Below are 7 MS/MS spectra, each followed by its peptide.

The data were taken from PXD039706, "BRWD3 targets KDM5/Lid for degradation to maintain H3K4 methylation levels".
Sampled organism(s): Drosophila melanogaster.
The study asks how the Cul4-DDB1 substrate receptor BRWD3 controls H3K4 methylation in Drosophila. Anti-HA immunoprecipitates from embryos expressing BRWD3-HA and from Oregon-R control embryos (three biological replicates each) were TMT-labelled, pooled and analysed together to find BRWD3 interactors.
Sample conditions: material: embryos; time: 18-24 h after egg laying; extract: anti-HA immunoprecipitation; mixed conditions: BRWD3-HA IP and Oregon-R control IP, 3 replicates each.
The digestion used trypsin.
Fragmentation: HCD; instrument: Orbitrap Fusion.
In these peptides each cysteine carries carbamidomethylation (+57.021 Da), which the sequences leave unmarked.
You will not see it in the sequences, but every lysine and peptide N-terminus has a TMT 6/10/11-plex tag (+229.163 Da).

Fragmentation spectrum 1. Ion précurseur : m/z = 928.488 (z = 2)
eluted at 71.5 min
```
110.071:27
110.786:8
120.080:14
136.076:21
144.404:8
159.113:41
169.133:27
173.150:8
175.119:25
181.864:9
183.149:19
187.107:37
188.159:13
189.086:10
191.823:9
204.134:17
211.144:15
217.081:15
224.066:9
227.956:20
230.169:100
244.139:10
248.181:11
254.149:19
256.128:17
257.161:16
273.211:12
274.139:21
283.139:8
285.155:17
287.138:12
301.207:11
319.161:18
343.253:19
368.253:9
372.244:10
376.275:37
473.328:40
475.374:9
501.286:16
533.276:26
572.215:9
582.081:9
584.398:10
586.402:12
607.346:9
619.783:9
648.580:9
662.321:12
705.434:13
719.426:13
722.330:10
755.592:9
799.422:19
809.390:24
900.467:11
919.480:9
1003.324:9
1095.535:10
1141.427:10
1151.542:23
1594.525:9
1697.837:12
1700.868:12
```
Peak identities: y1 (376.275), y4 (705.434), b3 (533.276), b4 (662.321), b5 (809.390), b8 (1151.542), p-H2O++ (919.480), immonium F (120.080), tag ion (230.169)
Peptide: TSDEFLNDLSEK
Estimated confidence: fairly high

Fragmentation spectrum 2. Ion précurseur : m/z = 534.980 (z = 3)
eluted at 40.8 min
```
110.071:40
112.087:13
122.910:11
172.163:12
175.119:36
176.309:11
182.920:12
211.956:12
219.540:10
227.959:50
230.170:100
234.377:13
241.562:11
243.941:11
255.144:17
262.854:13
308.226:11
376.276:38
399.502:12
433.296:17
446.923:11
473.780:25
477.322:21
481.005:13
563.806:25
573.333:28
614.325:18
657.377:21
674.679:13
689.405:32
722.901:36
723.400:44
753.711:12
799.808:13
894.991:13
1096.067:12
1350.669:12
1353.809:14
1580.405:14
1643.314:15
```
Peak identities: y1 (376.276), y2 (477.322), y4 (689.405), y6++ (473.780), b4 (657.377), b8++ (563.806), b9++ (614.325), immonium R-NH3 (112.087), tag ion (230.170)
Peptide: QGLETRPDTK
Estimated confidence: fairly high

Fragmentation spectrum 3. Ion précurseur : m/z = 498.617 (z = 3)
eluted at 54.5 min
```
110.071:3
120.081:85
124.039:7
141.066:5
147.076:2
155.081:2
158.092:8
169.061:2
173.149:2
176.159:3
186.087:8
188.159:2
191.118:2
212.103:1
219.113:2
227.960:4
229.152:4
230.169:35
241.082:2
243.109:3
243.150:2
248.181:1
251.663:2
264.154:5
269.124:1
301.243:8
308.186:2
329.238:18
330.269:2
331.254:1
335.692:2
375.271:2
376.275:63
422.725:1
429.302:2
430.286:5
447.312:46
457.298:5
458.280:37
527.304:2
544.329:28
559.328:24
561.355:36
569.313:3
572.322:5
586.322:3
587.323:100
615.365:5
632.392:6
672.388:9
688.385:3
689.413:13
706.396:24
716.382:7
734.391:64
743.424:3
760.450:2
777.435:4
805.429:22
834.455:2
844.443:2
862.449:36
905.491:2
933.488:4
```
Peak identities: y1 (376.275), y2 (447.312), y3 (561.355), y4 (632.392), y5 (689.413), y6 (760.450), b1 (329.238), b2 (458.280), b3 (587.323), b4 (734.391), b5 (805.429), b6 (862.449), b7 (933.488), y2-H2O (429.302), y3-NH3 (544.329), y4-NH3 (615.365), y4-NH3++ (308.186), y5-NH3 (672.388), y6-NH3 (743.424), b3-H2O (569.313), b4-H2O (716.382), b6-H2O (844.443), a1 (301.243), a2 (430.286), a3 (559.328), a4 (706.396), a5 (777.435), a6 (834.455), a7 (905.491), int. AN-CO (158.092), int. AN (186.087), int. FA-CO (191.118), int. FA (219.113), int. GAN (243.109), immonium F (120.081), tag ion (230.169)
Peptide: VEEFAGANAK
Estimated confidence: high

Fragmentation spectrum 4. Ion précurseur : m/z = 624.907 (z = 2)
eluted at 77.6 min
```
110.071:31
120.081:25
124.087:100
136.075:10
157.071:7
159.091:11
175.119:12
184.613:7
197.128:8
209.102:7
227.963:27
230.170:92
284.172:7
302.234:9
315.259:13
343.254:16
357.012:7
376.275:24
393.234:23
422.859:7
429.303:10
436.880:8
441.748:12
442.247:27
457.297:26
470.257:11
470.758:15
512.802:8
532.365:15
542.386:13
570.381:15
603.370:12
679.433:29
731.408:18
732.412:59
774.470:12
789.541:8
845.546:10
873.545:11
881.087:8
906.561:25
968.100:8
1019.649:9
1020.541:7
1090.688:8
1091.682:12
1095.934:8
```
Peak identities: y1 (376.275), y3 (532.365), y4 (679.433), y6 (906.561), b1 (343.254), b2 (457.297), b3 (570.381), b5 (774.470), b6 (873.545), a1 (315.259), a2 (429.303), a3 (542.386), a6 (845.546), immonium F (120.081), tag ion (230.170)
Peptide: INIFGVK
Estimated confidence: fairly high

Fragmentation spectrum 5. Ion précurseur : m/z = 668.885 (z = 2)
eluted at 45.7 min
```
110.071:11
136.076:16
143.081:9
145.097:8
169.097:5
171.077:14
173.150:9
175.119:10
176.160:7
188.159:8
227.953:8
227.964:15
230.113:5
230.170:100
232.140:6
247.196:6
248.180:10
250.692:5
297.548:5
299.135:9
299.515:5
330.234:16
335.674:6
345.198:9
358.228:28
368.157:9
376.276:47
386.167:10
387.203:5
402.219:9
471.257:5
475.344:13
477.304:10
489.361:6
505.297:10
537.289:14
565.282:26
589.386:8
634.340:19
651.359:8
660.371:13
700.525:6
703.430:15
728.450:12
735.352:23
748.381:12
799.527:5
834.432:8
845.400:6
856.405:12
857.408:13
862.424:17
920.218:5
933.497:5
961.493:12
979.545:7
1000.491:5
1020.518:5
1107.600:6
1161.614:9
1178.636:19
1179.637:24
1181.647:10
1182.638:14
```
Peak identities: y1 (376.276), y2 (475.344), y3 (589.386), y4 (703.430), y6 (979.545), b1 (358.228), b2 (505.297), b3 (634.340), b4 (748.381), b5 (862.424), b6 (961.493), b5-NH3 (845.400), a1 (330.234), a2 (477.304), a5 (834.432), a6 (933.497), p-NH3++ (660.371), tag ion (230.170)
Peptide: QFENNVK
Estimated confidence: high

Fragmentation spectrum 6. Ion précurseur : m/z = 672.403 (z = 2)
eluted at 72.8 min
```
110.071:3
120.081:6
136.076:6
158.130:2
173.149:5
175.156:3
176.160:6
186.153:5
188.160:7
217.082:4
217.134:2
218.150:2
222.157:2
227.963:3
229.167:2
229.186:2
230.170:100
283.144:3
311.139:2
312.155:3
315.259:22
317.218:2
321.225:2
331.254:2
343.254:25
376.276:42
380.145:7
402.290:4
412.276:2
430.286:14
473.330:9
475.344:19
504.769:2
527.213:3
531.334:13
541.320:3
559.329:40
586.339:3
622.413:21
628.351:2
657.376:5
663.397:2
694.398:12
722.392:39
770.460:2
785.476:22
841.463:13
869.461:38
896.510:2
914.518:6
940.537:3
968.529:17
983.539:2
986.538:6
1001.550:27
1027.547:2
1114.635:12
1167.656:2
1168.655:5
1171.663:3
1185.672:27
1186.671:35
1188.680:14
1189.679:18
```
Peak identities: y1 (376.276), y2 (475.344), y3 (622.413), y4 (785.476), y5 (914.518), y6 (1001.550), b1 (343.254), b2 (430.286), b3 (559.329), b4 (722.392), b5 (869.461), b6 (968.529), y5-H2O (896.510), y6-H2O (983.539), b2-H2O (412.276), b3-H2O (541.320), a1 (315.259), a2 (402.290), a3 (531.334), a4 (694.398), a5 (841.463), a6 (940.537), p-H2O++ (663.397), int. SE (217.082), int. YF-CO (283.144), int. YF (311.139), int. SEY (380.145), int. SEYF (527.213), immonium F (120.081), immonium Y (136.076), tag ion (230.170)
Peptide: LSEYFVK
Estimated confidence: high

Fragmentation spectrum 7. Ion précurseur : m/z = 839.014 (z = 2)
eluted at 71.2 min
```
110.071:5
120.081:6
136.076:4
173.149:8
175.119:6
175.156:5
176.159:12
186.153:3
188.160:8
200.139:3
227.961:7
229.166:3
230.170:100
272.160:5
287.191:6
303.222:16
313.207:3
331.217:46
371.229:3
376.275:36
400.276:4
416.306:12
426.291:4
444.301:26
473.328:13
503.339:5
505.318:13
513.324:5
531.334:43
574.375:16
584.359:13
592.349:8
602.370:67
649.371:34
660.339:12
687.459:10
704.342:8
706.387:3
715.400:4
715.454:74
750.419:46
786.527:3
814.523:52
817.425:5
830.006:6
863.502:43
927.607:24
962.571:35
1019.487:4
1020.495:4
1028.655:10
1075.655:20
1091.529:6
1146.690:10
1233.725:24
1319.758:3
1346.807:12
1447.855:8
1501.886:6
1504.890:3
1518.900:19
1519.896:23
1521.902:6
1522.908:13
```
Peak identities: y1 (376.275), y2 (505.318), y3 (592.349), y4 (649.371), y5 (750.419), y6 (863.502), y7 (962.571), y8 (1075.655), y9 (1146.690), y10 (1233.725), y11 (1346.807), b1 (331.217), b2 (444.301), b3 (531.334), b4 (602.370), b5 (715.454), b6 (814.523), b7 (927.607), b8 (1028.655), b2-H2O (426.291), b3-H2O (513.324), b4-H2O (584.359), a1 (303.222), a2 (416.306), a3 (503.339), a4 (574.375), a5 (687.459), a6 (786.527), p-H2O++ (830.006), int. ISA (272.160), int. SAIV (371.229), tag ion (230.170)
Peptide: TISAIVLTGSEK
Estimated confidence: high